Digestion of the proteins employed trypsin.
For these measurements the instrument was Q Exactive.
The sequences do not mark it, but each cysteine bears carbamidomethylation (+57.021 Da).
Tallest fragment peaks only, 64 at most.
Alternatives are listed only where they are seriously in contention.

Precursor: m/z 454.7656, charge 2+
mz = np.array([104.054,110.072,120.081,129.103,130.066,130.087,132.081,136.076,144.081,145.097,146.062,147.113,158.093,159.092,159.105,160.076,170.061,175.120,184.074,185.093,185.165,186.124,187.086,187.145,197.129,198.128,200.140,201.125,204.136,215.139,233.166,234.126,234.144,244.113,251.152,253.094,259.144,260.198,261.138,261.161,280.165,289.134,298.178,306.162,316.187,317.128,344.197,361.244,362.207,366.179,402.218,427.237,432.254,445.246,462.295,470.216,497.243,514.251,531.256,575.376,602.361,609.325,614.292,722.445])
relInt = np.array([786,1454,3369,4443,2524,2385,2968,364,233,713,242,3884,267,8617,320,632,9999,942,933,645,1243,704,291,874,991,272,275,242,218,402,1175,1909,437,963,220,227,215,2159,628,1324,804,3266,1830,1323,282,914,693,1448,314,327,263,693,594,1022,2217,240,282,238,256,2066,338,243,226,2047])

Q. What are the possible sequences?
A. WFLTTLK
Reliability: 99%

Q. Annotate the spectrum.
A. 147.11 -> y1, 260.20 -> y2, 361.24 -> y3, 462.30 -> y4, 575.38 -> y5, 722.45 -> y6, 129.10 -> y1-H2O, 130.09 -> y1-NH3, 306.16 -> a2, 298.18 -> internal LTT-H2O, 316.19 -> internal LTT, 344.20 -> internal FLT-H2O, 362.21 -> internal FLT, 120.08 -> imm F, 159.09 -> imm W